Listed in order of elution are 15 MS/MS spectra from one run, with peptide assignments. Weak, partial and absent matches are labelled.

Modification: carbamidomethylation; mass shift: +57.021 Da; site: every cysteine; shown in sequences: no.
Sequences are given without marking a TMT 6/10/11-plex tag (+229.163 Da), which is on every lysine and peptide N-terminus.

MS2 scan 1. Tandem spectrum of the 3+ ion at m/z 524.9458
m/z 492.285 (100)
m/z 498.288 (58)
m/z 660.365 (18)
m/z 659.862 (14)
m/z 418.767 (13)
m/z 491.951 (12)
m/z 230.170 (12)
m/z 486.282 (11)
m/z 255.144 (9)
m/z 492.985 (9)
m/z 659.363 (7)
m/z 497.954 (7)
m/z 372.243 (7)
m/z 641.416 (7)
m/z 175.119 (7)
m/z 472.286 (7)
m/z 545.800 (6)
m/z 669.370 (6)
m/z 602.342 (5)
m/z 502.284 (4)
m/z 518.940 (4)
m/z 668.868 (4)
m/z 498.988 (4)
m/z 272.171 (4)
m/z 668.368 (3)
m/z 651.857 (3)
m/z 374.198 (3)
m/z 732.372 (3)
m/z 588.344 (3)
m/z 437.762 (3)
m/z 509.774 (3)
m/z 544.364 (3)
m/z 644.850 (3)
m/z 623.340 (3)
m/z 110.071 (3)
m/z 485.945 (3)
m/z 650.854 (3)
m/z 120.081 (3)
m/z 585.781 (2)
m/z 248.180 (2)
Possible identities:
1) SKS[Phospho]MESLPR (55%)
2) S[Phospho]KSMESLPR (40%)
The site of the modification is ambiguous.
Observed mass: 1571.816 Da
Fragment matches under the best match: {"175.119": "y1", "230.170": "tag ion", "255.144": "y2-NH3", "272.171": "y2", "372.243": "b3-H3PO4++", "437.762": "b4-H3PO4++", "472.286": "y4", "492.285": "precursor-H3PO4+++", "502.284": "b5-H3PO4++", "518.940": "precursor-H2O+++", "545.800": "b6-H3PO4++", "585.781": "b6-H2O++", "602.342": "b7-H3PO4++", "732.372": "y6"}

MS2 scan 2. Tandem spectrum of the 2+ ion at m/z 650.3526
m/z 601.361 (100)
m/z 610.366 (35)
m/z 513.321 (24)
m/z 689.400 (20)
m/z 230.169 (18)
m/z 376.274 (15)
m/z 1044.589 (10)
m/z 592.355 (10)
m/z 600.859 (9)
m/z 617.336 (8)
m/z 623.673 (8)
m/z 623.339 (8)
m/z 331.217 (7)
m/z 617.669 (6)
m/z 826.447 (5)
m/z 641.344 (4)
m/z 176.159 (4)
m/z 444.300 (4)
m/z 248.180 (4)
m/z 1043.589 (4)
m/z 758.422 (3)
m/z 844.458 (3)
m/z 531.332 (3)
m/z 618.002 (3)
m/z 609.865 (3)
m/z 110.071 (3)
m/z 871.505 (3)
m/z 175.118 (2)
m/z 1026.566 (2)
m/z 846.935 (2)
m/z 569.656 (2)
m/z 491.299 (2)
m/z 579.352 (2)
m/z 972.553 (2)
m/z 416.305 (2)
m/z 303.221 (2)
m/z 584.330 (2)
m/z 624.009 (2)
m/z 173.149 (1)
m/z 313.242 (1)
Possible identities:
1) TLS[Phospho]PTDK (99%)
PTMs: phosphorylation on S3; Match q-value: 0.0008; Observed mass: 1298.691 Da
Fragment matches: {"230.169": "tag ion", "303.221": "a1", "331.217": "b1", "376.274": "y1", "416.305": "a2", "444.300": "b2", "491.299": "y2", "513.321": "b3-H3PO4", "601.361": "precursor-H3PO4++", "641.344": "precursor-H2O++", "689.400": "y4", "758.422": "y5-H3PO4", "826.447": "b6-H3PO4", "871.505": "y6-H3PO4"}

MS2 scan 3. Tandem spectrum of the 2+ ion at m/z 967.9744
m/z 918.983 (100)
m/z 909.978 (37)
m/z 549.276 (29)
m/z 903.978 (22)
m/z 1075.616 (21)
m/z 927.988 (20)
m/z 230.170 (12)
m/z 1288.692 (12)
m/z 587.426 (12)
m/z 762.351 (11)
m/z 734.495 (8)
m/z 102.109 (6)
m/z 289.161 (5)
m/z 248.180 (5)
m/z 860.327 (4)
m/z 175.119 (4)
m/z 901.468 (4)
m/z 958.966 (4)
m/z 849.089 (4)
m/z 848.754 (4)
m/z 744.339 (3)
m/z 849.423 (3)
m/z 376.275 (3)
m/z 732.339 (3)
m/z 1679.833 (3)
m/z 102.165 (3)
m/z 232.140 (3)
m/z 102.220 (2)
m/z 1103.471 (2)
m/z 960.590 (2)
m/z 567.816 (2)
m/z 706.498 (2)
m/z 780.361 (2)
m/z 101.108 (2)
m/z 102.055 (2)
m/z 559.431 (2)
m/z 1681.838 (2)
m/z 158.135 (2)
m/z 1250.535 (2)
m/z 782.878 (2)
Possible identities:
1) KFPEDGSS[Phospho]PYGGR (90%)
2) KFPEDGS[Phospho]SPYGGR (5%)
The site of the modification is ambiguous.
PTMs: phosphorylation on S8; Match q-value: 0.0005; Observed mass: 1933.934 Da
Fragment matches under the best match: {"102.055": "imm(E)", "175.119": "y1", "230.170": "tag ion", "232.140": "y2", "289.161": "y3", "549.276": "y5", "559.431": "a1", "587.426": "b1", "706.498": "a2", "734.495": "b2", "762.351": "y8-H3PO4", "860.327": "y8", "918.983": "precursor-H3PO4++", "958.966": "precursor-H2O++", "960.590": "b4", "1075.616": "b5", "1103.471": "y11-H3PO4", "1250.535": "y12-H3PO4", "1288.692": "b8-H3PO4"}

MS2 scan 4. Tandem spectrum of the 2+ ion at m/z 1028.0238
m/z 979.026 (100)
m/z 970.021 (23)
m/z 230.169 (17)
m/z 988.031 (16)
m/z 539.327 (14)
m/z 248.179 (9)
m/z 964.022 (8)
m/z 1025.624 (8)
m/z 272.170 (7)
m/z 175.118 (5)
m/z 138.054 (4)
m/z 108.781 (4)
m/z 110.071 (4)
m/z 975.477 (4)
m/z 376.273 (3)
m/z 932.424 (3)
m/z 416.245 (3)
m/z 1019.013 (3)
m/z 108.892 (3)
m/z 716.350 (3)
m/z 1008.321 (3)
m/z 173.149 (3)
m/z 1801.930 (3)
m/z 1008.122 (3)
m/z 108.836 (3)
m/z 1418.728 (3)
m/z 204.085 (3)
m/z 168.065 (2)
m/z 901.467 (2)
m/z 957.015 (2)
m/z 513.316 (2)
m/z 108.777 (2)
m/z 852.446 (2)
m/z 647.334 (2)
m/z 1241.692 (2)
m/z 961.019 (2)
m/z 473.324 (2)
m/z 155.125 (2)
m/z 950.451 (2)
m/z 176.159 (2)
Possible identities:
1) WSGSS[Phospho]TDKEPAVPR (90%)
PTMs: phosphorylation on S5; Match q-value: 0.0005; Observed mass: 2054.033 Da
Fragment matches: {"175.118": "y1", "230.169": "tag ion", "272.170": "y2", "416.245": "b1", "513.316": "y7++", "539.327": "y5", "647.334": "b4", "716.350": "b5-H3PO4", "932.424": "b7-H3PO4", "979.026": "precursor-H3PO4++", "1019.013": "precursor-H2O++", "1025.624": "y7", "1241.692": "y9", "1418.728": "b9-H3PO4"}

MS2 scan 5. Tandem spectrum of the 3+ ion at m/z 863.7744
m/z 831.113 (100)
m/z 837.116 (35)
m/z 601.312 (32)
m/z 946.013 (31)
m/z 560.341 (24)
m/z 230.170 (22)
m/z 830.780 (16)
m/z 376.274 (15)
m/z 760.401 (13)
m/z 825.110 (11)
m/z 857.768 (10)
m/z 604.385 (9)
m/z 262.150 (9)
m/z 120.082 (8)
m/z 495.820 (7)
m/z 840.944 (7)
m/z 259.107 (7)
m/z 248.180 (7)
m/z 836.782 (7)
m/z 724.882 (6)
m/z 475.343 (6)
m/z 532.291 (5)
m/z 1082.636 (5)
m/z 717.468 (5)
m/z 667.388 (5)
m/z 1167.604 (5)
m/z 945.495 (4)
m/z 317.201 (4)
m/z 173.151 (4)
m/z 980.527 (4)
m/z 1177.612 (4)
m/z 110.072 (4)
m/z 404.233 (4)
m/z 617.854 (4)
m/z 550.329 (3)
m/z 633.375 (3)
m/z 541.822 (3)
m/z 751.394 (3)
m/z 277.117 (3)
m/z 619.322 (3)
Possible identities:
1) SSQS[Phospho]PISMEVDEKQEK (95%)
PTMs: phosphorylation on S4; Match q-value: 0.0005; Observed mass: 2588.301 Da
Fragment matches: {"230.170": "tag ion", "317.201": "b1", "376.274": "y1", "404.233": "b2", "495.820": "y4++", "532.291": "b3", "560.341": "y5++", "601.312": "b4-H3PO4", "617.854": "y6++", "633.375": "y3", "667.388": "y7++", "831.113": "precursor-H3PO4+++", "840.944": "y10++", "857.768": "precursor-H2O+++", "946.013": "y12++", "980.527": "y13-H3PO4++"}

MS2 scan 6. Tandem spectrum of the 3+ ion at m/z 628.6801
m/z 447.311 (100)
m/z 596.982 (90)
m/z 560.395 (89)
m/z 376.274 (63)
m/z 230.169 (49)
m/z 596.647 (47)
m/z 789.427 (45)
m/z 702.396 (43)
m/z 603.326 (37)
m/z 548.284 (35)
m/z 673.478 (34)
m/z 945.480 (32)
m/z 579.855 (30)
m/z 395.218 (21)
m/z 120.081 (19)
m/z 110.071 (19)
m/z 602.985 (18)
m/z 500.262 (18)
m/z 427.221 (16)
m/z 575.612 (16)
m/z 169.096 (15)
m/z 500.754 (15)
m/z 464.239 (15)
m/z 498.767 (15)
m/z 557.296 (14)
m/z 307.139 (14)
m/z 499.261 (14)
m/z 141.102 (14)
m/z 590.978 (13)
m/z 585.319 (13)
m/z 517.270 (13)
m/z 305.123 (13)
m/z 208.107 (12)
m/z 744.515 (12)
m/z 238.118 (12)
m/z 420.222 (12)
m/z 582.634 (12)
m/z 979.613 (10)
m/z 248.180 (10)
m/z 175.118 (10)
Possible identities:
1) AAGSSVSSS[Phospho]PALLAK (90%)
2) AAGSSVSS[Phospho]SPALLAK (10%)
The site of the modification is ambiguous.
PTMs: phosphorylation on S9; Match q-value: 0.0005; Observed mass: 1883.018 Da
Fragment matches under the best match: {"141.102": "int PA-CO", "169.096": "int PA", "230.169": "tag ion", "376.274": "y1", "447.311": "y2", "560.395": "y3", "585.319": "b5-H2O", "603.326": "b5", "673.478": "y4", "702.396": "b6", "744.515": "y5", "789.427": "b7", "945.480": "b9-H3PO4"}

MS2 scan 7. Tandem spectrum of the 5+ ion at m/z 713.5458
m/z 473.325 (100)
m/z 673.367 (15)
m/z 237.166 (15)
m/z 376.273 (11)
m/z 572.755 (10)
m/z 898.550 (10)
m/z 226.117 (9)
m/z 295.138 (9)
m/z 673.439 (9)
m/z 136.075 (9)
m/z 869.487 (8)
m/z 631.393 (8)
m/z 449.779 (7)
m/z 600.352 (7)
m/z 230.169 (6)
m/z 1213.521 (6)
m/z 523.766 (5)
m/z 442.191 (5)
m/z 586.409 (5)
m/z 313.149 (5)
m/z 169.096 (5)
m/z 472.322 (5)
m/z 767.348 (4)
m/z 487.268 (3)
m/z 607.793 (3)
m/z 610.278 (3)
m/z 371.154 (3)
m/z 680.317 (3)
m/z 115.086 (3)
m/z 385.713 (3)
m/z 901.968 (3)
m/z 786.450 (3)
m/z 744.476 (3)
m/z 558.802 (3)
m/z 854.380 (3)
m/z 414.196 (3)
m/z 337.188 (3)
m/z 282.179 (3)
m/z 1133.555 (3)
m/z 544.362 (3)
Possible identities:
1) TS[Phospho]SISSSNASPSEGAPALSGSYGCTPQSLPK (60%)
2) TSS[Phospho]ISSSNASPSEGAPALSGSYGCTPQSLPK (20%)
3) T[Phospho]SSISSSNASPSEGAPALSGSYGCTPQSLPK (10%)
The site of the modification is ambiguous.
Observed mass: 3562.693 Da
Fragment matches under the best match: {"136.075": "imm(Y)", "169.096": "int AP", "226.117": "int PQ", "230.169": "tag ion", "237.166": "y2++", "282.179": "int PAL", "295.138": "int PQS-H2O", "313.149": "int PQS", "371.154": "int PSEG", "376.273": "y1", "414.196": "int TPQS", "442.191": "int PSEGA", "449.779": "y6++", "473.325": "y2", "487.268": "b3-H3PO4", "586.409": "y3", "600.352": "b4-H3PO4", "673.439": "y4", "680.317": "b4-H2O", "767.348": "b5-H2O", "854.380": "b6-H2O", "898.550": "y6", "1133.555": "b10-H3PO4", "1213.521": "b10-H2O"}

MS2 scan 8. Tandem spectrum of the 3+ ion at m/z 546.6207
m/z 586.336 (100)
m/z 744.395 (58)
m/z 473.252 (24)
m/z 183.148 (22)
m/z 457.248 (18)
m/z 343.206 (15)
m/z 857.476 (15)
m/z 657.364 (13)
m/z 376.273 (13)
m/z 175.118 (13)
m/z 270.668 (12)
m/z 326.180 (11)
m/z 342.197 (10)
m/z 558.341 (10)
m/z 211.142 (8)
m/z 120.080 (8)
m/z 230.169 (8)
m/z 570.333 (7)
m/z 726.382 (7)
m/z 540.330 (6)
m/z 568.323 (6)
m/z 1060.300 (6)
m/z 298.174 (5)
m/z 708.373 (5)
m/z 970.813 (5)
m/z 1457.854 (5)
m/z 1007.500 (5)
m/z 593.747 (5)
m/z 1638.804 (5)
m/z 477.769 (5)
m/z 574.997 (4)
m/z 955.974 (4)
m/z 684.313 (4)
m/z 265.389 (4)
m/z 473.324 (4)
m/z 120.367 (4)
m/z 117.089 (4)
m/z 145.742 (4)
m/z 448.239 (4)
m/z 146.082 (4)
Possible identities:
1) SS[Phospho]SLPLSSLNPAR (40%)
2) SSS[Phospho]LPLSSLNPAR (35%)
3) S[Phospho]SSLPLSSLNPAR (25%)
The site of the modification is ambiguous.
Observed mass: 1636.840 Da
Fragment matches under the best match: {"175.118": "y1", "183.148": "int LP-CO", "211.142": "int LP", "230.169": "tag ion", "298.174": "int SLP", "326.180": "y3-NH3", "343.206": "y3", "457.248": "y4", "473.252": "b3-H3PO4", "477.769": "y9++", "570.333": "y5", "586.336": "b4-H3PO4", "657.364": "y6", "684.313": "b4", "726.382": "y7-H2O", "744.395": "y7", "857.476": "y8"}

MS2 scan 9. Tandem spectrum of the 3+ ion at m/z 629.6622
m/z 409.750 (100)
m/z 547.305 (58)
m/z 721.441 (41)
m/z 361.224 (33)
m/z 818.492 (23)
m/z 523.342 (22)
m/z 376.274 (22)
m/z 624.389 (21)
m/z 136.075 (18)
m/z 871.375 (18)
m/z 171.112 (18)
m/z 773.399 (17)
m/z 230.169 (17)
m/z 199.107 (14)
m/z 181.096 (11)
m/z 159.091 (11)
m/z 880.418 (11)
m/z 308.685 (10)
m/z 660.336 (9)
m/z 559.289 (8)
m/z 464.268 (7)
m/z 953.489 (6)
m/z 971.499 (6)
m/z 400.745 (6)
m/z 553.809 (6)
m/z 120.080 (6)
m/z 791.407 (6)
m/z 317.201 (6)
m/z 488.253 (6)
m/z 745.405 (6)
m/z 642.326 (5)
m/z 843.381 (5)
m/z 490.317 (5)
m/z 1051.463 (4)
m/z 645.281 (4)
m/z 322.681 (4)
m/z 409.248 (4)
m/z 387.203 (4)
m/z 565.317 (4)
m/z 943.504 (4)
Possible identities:
1) SFT[Phospho]PEPTPPTFK (99%)
PTMs: phosphorylation on T3; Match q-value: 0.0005; Observed mass: 1885.965 Da
Fragment matches: {"120.080": "imm(F)", "171.112": "int PT-CO", "181.096": "int PT-H2O", "199.107": "int PT", "230.169": "tag ion", "317.201": "b1", "361.224": "y4++", "376.274": "y1", "400.745": "y5-H2O++", "409.750": "y5++", "464.268": "b2", "523.342": "y2", "547.305": "b3-H3PO4", "624.389": "y3", "645.281": "b3", "721.441": "y4", "773.399": "b5-H3PO4", "818.492": "y5", "843.381": "a5", "871.375": "b5", "971.499": "b7-H3PO4", "1051.463": "b7-H2O"}

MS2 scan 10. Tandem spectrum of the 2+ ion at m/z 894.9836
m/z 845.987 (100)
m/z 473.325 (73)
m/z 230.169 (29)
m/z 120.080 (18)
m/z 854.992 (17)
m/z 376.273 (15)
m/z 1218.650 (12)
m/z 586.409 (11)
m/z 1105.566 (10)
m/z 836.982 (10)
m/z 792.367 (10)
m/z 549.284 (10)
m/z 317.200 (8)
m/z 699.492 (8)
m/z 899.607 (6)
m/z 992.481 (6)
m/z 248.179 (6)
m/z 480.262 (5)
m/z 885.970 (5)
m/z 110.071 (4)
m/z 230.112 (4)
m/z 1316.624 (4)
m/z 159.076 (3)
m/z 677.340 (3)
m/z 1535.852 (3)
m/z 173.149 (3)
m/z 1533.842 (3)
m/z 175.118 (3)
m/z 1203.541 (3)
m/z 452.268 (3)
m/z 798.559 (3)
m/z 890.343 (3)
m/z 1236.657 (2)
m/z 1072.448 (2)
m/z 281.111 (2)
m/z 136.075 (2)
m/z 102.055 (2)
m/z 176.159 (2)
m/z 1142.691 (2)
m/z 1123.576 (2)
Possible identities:
1) SYS[Phospho]QDTVLLPK (99%)
PTMs: phosphorylation on S3; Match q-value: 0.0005; Observed mass: 1787.953 Da
Fragment matches: {"136.075": "imm(Y)", "230.169": "tag ion", "317.200": "b1", "376.273": "y1", "452.268": "a2", "473.325": "y2", "480.262": "b2", "549.284": "b3-H3PO4", "586.409": "y3", "677.340": "b4-H3PO4", "699.492": "y4", "792.367": "b5-H3PO4", "798.559": "y5", "845.987": "precursor-H3PO4++", "885.970": "precursor-H2O++", "890.343": "b5", "899.607": "y6", "992.481": "b7-H3PO4", "1072.448": "b7-H2O", "1105.566": "b8-H3PO4", "1142.691": "y8", "1203.541": "b8", "1218.650": "b9-H3PO4", "1316.624": "b9"}

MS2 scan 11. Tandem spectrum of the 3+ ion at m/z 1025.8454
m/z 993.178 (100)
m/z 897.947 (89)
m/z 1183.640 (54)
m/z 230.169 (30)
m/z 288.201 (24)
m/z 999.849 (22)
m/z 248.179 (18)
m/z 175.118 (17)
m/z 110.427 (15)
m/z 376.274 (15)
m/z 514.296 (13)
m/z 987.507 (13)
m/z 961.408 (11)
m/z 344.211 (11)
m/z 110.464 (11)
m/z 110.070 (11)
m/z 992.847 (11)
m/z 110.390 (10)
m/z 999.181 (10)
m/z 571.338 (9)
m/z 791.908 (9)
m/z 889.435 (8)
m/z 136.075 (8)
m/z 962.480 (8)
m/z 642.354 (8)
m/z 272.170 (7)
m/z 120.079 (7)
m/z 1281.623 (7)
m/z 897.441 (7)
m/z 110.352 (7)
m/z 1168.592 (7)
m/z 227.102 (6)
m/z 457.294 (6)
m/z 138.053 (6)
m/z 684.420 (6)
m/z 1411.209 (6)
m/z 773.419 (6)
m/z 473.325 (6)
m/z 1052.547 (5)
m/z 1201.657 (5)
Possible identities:
1) NLNIGNSYAYSRPDPLVYS[Phospho]QPEIR (90%)
PTMs: phosphorylation on S19; Observed mass: 3074.514 Da
Fragment matches: {"136.075": "imm(Y)", "175.118": "y1", "227.102": "int PE", "230.169": "tag ion", "288.201": "y2", "344.211": "b1", "457.294": "b2", "514.296": "y4", "571.338": "b3", "642.354": "y5", "684.420": "b4", "791.908": "b12++", "889.435": "b14-NH3++", "897.947": "b14++", "993.178": "precursor-H3PO4+++", "1052.547": "b17++", "1168.592": "b19-H3PO4++", "1183.640": "y10-H3PO4", "1281.623": "y10"}

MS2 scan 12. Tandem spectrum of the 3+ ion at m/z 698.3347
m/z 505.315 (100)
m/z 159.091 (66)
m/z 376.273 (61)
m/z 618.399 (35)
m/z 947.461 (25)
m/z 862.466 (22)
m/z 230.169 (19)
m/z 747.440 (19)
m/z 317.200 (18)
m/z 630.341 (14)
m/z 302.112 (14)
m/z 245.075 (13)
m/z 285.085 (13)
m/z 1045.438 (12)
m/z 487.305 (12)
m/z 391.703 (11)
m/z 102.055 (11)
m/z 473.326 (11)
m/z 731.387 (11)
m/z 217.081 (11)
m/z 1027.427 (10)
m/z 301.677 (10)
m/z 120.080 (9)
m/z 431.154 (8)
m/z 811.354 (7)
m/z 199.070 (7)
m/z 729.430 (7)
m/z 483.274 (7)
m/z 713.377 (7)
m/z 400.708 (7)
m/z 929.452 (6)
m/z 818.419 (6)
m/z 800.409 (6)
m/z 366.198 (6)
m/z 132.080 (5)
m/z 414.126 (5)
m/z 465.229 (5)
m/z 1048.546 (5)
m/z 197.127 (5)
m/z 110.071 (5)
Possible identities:
1) SPS[Phospho]FTSEWDEIEK (95%)
PTMs: phosphorylation on S3; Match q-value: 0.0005; Observed mass: 2091.982 Da
Fragment matches: {"102.055": "imm(E)", "120.080": "imm(F)", "159.091": "imm(W)", "199.070": "int SE-H2O", "217.081": "int SE", "230.169": "tag ion", "245.075": "int DE", "302.112": "int WD", "317.200": "b1", "376.273": "y1", "431.154": "int EWD", "483.274": "b3-H3PO4", "487.305": "y2-H2O", "505.315": "y2", "618.399": "y3", "630.341": "b4-H3PO4", "729.430": "y4-H2O", "731.387": "b5-H3PO4", "747.440": "y4", "811.354": "b5-H2O", "818.419": "b6-H3PO4", "862.466": "y5", "947.461": "b7-H3PO4", "1027.427": "b7-H2O", "1045.438": "b7", "1048.546": "y6"}

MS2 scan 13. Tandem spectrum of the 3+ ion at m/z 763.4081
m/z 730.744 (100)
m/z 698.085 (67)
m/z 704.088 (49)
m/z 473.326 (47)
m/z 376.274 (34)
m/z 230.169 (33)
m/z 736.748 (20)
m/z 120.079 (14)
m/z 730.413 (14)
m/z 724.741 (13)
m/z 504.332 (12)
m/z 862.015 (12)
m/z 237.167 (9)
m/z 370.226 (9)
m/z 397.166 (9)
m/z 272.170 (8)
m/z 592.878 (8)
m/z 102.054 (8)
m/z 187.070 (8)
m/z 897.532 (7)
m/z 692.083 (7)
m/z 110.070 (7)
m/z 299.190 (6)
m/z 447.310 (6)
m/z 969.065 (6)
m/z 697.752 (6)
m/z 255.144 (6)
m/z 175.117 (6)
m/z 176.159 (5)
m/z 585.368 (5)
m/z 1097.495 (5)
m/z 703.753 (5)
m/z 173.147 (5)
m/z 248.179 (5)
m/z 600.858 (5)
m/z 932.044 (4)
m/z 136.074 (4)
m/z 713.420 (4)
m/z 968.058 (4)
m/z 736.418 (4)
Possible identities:
1) S[Phospho]APSLTAS[Phospho]LKELSLPR (45%)
2) S[Phospho]APSLT[Phospho]ASLKELSLPR (25%)
3) S[Phospho]APS[Phospho]LTASLKELSLPR (15%)
The site of the modification is ambiguous.
Observed mass: 2287.202 Da
Fragment matches under the best match: {"102.054": "imm(E)", "175.117": "y1", "230.169": "tag ion", "255.144": "y2-NH3", "272.170": "y2", "370.226": "b2-H3PO4", "397.166": "b1", "585.368": "y5", "592.878": "y8++", "730.744": "precursor-H3PO4+++", "862.015": "y14-H3PO4++", "897.532": "y15-H3PO4++"}

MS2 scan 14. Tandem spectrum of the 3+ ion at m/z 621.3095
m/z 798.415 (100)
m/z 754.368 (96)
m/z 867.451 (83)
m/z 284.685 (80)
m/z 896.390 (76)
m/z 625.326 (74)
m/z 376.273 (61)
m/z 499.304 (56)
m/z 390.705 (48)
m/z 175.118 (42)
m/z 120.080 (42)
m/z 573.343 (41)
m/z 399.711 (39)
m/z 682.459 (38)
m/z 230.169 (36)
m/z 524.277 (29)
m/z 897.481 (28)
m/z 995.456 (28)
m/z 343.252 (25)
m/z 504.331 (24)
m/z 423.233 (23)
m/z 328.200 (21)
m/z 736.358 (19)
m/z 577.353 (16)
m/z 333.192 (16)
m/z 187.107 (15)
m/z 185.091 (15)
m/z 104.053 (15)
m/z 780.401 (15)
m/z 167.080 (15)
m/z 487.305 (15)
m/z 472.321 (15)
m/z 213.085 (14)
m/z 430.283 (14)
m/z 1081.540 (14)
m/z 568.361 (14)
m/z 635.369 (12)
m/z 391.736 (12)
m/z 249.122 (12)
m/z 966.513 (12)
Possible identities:
1) TVS[Phospho]PSDVLETTFTR (95%)
PTMs: phosphorylation on S3; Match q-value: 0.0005; Observed mass: 1860.907 Da
Fragment matches: {"120.080": "imm(F)", "167.080": "int PS-H2O", "175.118": "y1", "185.091": "int PS", "230.169": "tag ion", "249.122": "int TF", "423.233": "y3", "430.283": "b2", "499.304": "b3-H3PO4", "524.277": "y4", "625.326": "y5", "736.358": "y6-H2O", "754.368": "y6", "798.415": "b6-H3PO4", "867.451": "y7", "896.390": "b6", "897.481": "b7-H3PO4", "966.513": "y8", "995.456": "b7", "1081.540": "y9"}

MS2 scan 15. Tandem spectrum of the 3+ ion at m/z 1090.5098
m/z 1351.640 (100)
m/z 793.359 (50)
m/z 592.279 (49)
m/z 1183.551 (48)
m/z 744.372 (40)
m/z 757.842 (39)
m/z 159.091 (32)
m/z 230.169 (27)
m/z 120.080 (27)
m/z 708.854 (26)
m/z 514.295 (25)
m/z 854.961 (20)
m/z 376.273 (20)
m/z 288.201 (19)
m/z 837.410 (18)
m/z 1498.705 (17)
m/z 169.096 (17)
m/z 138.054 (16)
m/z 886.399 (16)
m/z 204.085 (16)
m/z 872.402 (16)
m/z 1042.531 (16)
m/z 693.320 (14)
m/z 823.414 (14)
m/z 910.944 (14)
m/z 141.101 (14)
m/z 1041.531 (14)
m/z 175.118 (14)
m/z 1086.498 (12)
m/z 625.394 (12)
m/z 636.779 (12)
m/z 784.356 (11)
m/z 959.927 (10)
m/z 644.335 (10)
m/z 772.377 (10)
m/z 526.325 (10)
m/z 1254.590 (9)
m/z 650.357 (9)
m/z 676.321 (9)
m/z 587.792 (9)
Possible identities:
1) RAS[Phospho]VSSCSAGLEAWFPAPGGAEEEPELR (55%)
2) RASVSSCS[Phospho]AGLEAWFPAPGGAEEEPELR (15%)
3) RASVS[Phospho]SCSAGLEAWFPAPGGAEEEPELR (15%)
4) RASVSS[Phospho]CSAGLEAWFPAPGGAEEEPELR (10%)
The site of the modification is ambiguous.
Observed mass: 3268.508 Da
Fragment matches under the best match: {"120.080": "imm(F)", "141.101": "int PA-CO", "159.091": "imm(W)", "169.096": "int PA", "175.118": "y1", "230.169": "tag ion", "288.201": "y2", "514.295": "y4", "526.325": "b3-H3PO4", "587.792": "b10-H3PO4++", "592.279": "y11++", "625.394": "b4-H3PO4", "636.779": "b10++", "644.335": "b11-H3PO4++", "676.321": "y13++", "693.320": "b11++", "708.854": "b12-H3PO4++", "744.372": "b13-H3PO4++", "757.842": "b12++", "772.377": "y6", "784.356": "b13-H2O++", "793.359": "b13++", "837.410": "b14-H3PO4++", "886.399": "b14++", "910.944": "b15-H3PO4++", "959.927": "b15++", "1086.498": "y10", "1183.551": "y11", "1254.590": "y12", "1351.640": "y13", "1498.705": "y14"}

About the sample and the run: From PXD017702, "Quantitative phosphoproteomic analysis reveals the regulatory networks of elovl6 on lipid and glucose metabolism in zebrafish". Source organism: Danio rerio. Experimental condition: material: liver; extract: IMAC phosphopeptide enrichment; tmt mix: wild type and elovl6 knockout livers. Digestion: trypsin. Instrument: Q Exactive Plus, HCD.